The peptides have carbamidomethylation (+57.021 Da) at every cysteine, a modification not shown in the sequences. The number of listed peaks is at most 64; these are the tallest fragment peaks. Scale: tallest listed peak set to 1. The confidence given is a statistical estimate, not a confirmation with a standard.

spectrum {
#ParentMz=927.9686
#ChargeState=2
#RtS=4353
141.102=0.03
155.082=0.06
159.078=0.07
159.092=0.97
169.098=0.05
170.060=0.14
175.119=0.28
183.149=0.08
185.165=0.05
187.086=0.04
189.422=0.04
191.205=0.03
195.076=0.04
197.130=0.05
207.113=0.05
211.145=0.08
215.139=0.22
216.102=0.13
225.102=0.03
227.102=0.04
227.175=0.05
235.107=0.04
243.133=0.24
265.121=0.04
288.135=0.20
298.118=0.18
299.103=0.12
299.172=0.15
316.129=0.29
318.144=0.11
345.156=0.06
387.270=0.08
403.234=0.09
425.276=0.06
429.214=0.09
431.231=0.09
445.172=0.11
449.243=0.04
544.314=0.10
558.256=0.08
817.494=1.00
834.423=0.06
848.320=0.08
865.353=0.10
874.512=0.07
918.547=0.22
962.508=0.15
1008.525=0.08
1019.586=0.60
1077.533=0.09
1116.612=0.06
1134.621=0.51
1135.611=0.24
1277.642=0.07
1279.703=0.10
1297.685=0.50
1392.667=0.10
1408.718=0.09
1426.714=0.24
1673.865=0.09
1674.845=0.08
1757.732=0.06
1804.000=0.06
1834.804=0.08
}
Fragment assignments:
- 175.119: y1
- 387.270: y3
- 817.494: y7
- 918.547: y8
- 1019.586: y9
- 1134.621: y10
- 1297.685: y11
- 1426.714: y12
- 243.133: b2
- 429.214: b3
- 558.256: b4
- 1116.612: y10-H2O
- 1408.718: y12-H2O
- 215.139: a2
- 155.082: int. PG
- 227.175: int. IL
- 288.135: int. EW-CO
- 298.118: int. EW-H2O
- 316.129: int. EW
- 318.144: int. PGY
- 431.231: int. PGYI
- 445.172: int. EWE
- 544.314: int. PGYIL
- 159.092: Imm-W
Peptide call: IEWEYDTTPGYILVR
Confidence in the match: 99%
Close rivals: none
PTMs: none; Formula: C87H127N19O26; Calculated monoisotopic mass: 1853.9200 Da; Mass error: +1.4 ppm; Matched intensity: 68%; Bonds covered: 9 of 14; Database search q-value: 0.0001; Organism: Madurella mycetomatis

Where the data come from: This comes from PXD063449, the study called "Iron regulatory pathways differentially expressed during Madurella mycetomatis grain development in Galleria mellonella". Sampled organism(s): Madurella mycetomatis. Experimental condition: strain: MM55; material: mycelia; treatment: iron limitation; time: 7 days; medium: iron-deplete yeast nitrogen base with glucose and glutamine, pH 6.5; extract: SDS lysate, FASP tryptic digest. For digestion, trypsin was used. Acquired on Q Exactive with HCD.